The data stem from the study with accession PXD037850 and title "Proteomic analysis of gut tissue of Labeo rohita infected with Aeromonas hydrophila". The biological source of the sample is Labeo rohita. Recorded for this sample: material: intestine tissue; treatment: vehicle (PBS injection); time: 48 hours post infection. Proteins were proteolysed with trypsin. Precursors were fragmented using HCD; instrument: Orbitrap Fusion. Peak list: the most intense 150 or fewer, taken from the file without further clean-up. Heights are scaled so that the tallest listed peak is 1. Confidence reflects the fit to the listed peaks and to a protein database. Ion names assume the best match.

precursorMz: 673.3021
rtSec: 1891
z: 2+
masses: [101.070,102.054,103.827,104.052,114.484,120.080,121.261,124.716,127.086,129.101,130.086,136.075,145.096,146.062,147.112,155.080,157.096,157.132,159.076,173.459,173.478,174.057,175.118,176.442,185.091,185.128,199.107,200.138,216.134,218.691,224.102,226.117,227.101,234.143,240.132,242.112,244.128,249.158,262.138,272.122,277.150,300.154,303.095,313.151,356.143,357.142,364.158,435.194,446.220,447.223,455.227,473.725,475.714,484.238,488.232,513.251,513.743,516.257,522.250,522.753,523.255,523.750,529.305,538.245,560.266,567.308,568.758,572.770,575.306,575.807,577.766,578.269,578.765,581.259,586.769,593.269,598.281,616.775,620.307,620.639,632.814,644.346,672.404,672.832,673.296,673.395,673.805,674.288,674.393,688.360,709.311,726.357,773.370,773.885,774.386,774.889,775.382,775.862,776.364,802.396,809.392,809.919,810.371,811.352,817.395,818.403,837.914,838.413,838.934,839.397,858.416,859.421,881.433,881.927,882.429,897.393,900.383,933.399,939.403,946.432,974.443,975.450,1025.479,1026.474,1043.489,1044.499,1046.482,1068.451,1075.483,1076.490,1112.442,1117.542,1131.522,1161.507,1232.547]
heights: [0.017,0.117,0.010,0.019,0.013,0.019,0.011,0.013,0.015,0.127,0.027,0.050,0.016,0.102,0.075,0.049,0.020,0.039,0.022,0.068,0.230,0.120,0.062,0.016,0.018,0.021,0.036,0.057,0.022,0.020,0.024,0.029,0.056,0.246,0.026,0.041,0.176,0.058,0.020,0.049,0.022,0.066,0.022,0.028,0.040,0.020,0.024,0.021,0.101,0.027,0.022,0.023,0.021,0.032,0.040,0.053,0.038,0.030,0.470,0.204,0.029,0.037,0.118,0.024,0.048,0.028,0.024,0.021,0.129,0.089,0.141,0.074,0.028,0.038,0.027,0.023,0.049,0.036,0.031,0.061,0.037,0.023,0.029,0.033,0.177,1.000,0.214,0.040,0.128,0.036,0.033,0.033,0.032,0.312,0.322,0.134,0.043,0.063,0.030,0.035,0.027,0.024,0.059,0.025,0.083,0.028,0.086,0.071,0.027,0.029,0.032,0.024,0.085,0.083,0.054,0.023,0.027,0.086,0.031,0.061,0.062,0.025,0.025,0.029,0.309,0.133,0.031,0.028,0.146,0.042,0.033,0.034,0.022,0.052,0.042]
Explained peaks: 147.112 y1 +K, 234.143 y2 +S, 446.220 y4 +PD, 560.266 y5 +N, 688.360 y6 +K, 817.395 y7 +E, 946.432 y8 +E, 473.725 y8 2+, 1043.489 y9 +P, 522.250 y9 2+, 586.769 y10 2+ +E, 174.057 b1 +[Acetyl]-M, 303.095 b2 +E, 900.383 b7, 1112.442 b9 +PD, 129.101 y1-H2O, 130.086 y1-NH3, 216.134 y2-H2O, 272.122 y5-NH3 2+, 1025.479 y9-H2O, 1026.474 y9-NH3, 513.251 y9-H2O 2+, 513.743 y9-NH3 2+, 577.766 y10-H2O 2+, 146.062 a1, 673.296 prec 2+, 356.143 EPE internal, 484.238 PEEK internal, 598.281 PEEKN internal, 102.054 immonium E, 104.052 immonium M, 447.223 y4 M+1, 522.753 y9 2+ M+1, 523.255 y9 2+ M+2, 578.269 y10-H2O 2+ M+1, 578.765 y10-H2O 2+ M+2, 818.403 y7 M+1, 1044.499 y9 M+1
Possible peptides:
  [Acetyl]-MEPEEKNPDSK	99%
PTMs: acetylation on the N-terminus
Monoisotopic mass: 1344.5867 Da
Share of listed intensity explained: 35%
Source protein: Choline transporter-like protein 2 (ROHU_015606, A0A498NP49)
Observed mass: 1344.590 Da
Order taken from the database: P8-D9